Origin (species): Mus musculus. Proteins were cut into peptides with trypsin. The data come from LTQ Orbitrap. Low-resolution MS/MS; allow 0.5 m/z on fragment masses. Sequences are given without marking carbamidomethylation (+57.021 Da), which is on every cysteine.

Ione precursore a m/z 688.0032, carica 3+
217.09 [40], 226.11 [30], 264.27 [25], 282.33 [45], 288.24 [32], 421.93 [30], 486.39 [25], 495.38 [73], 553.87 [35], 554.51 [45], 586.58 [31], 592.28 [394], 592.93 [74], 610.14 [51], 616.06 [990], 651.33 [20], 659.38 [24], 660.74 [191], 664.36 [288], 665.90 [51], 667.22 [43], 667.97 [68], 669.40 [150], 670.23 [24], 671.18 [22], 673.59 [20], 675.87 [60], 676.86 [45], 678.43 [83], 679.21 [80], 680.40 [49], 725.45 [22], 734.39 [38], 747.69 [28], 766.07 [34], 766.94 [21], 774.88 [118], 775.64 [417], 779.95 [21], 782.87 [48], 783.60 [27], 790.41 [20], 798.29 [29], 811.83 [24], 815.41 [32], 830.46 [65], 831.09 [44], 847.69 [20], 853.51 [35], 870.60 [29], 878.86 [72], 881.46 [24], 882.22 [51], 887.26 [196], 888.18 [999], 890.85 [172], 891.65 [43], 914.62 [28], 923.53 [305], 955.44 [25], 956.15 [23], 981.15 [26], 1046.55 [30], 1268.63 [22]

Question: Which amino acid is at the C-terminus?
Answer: Lysine (K).

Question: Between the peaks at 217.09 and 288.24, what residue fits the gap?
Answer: A gap of 71.15 fits alanine (A), residue mass 71.04.

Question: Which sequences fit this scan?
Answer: TDAPQPDVK[+6.0201]DEEGK[+6.0201]EEEK[+6.0201] (0.99)

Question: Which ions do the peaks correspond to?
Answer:
- 888.18: y15++
- 616.06: y16+++
- 775.64: y13++
- 592.28: b6-H2O+ or y15+++
- 923.53: y16++
- 660.74: y11-H2O++ or y11-NH3++
- 890.85: b16++
- 669.40: y11++
- 282.33: y2+
- 217.09: b2+
- 288.24: b3+
- 981.15: y17++
- 955.44: b17++
- 725.45: b7+

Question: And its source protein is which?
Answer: Calnexin (Canx, P35564), residues 518 to 535.